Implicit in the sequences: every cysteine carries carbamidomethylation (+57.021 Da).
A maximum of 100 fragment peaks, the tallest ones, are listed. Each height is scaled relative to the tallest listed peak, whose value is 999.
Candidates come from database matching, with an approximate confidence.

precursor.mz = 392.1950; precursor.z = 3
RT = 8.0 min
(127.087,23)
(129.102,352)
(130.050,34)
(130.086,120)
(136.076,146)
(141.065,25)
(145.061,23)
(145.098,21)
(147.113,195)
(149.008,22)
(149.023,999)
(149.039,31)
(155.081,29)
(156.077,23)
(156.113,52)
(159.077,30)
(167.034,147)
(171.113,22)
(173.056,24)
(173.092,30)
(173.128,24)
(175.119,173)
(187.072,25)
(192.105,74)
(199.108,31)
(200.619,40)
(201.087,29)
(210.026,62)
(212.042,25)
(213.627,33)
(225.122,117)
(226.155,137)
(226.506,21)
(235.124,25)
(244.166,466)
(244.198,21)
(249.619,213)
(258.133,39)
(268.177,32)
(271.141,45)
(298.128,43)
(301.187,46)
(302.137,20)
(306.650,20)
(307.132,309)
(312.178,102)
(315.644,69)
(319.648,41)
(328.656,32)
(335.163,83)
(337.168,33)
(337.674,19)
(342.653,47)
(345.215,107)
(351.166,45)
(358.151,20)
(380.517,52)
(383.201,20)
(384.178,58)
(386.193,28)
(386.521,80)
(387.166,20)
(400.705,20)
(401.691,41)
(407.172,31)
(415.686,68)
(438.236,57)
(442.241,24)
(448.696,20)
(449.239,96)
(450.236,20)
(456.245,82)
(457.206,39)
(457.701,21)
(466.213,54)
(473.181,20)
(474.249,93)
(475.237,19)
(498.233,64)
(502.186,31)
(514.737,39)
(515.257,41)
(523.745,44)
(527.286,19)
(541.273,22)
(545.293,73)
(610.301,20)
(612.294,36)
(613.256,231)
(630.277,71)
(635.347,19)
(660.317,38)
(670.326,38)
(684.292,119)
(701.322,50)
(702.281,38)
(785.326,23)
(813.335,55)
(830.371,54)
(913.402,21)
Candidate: KRDDDAETPK (0.99)
Formula: C47H79N15O20
Error: +0.5 ppm
Share of listed intensity explained: 53%
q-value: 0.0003
Precursor neutral mass: 1173.563 Da
What each peak is:
147.113 → y1
244.166 → y2
345.215 → y3
545.293 → y5
660.317 → y6
523.745 → y9++
200.619 → b3++
515.257 → b4
258.133 → b4++
630.277 → b5
315.644 → b5++
701.322 → b6
351.166 → b6++
830.371 → b7
415.686 → b7++
466.213 → b8++
514.737 → b9++
129.102 → y1-H2O
130.086 → y1-NH3
226.155 → y2-H2O
456.245 → y4-H2O
527.286 → y5-H2O
268.177 → b2-NH3
383.201 → b3-NH3
192.105 → b3-NH3++
498.233 → b4-NH3
249.619 → b4-NH3++
613.256 → b5-NH3
307.132 → b5-NH3++
684.292 → b6-NH3
342.653 → b6-NH3++
813.335 → b7-NH3
407.172 → b7-NH3++
913.402 → b8-H2O
457.206 → b8-H2O++
457.701 → b8-NH3++
386.193 → parent-H2O+++
386.521 → parent-NH3+++
159.077 → DA-CO internal
171.113 → TP-CO internal
173.092 → AE-CO internal
187.072 → DA internal
199.108 → TP internal
201.087 → AE internal
302.137 → AET internal
502.186 → RDDD internal

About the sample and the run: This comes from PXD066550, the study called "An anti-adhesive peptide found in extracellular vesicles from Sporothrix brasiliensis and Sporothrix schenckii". organism=Sporothrix sp. Extracellular vesicles were isolated from two sporotrichosis agents, Sporothrix brasiliensis and Sporothrix schenckii, grown on solid medium, and their protein cargo was characterised by label-free proteomics to find shared and species-specific components. Three biological replicates per species were run, mostly in technical duplicate. Protease for the digest: trypsin. Instrument = Orbitrap Exploris 480; fragmentation = HCD.